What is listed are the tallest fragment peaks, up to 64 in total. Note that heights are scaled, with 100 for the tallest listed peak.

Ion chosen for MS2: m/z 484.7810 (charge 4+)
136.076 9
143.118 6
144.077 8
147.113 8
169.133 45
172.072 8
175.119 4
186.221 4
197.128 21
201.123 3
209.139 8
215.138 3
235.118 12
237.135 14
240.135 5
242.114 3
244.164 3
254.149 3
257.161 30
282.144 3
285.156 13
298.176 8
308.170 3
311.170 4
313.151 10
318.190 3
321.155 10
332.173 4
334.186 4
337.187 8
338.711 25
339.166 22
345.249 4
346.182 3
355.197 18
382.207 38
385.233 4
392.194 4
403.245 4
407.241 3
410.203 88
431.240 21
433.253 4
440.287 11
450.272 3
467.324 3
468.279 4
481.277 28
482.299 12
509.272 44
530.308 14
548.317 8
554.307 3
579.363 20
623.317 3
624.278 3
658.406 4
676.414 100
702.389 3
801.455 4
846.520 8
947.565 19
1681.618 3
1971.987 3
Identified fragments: 144.077 (a1) | 147.113 (y1) | 172.072 (b1) | 242.114 (PSG internal) | 257.161 (a2) | 282.144 (PPS internal) | 285.156 (b2) | 298.176 (PVT internal) | 313.151 (PSGA internal) | 332.173 (PPH internal) | 334.186 (PHV internal) | 338.711 (y6++) | 339.166 (PPSG internal) | 345.249 (y3) | 355.197 (PVTG internal) | 382.207 (b3) | 410.203 (PPSGA internal) | 431.240 (PPHV internal) | 433.253 (PHVV internal) | 468.279 (PVTGI internal) | 509.272 (PPSGAV internal) | 530.308 (PPHVV internal) | 579.363 (y5) | 623.317 (b6) | 676.414 (y6) | 846.520 (y8) | 947.565 (y9)
What it could be:
1) (cam)-NLPPSGAVPVTGIPPHVVK: 90%
Theoretical neutral mass: 1935.0942 Da | Mass error: +0.4 ppm | Intensity explained: 66% | Backbone bonds with an ion: 10 of 18 | Precursor neutral mass: 1935.095 Da | Order taken from the database: P4-G6, A7-V10, G12-I13, P15-H16

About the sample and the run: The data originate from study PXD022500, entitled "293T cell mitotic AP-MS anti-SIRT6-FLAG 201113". The sample material stems from Homo sapiens. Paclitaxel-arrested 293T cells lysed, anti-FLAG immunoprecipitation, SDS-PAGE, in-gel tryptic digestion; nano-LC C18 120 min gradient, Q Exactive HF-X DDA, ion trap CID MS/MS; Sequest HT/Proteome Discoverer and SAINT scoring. Sample details: strain: HEK293T; material: cells; treatment: paclitaxel (mitotic arrest); time: mitosis; medium: DMEM with 10% fetal bovine serum; extract: anti-FLAG immunoprecipitation, in-gel digest. The digesting enzyme was trypsin. Fragmentation: HCD.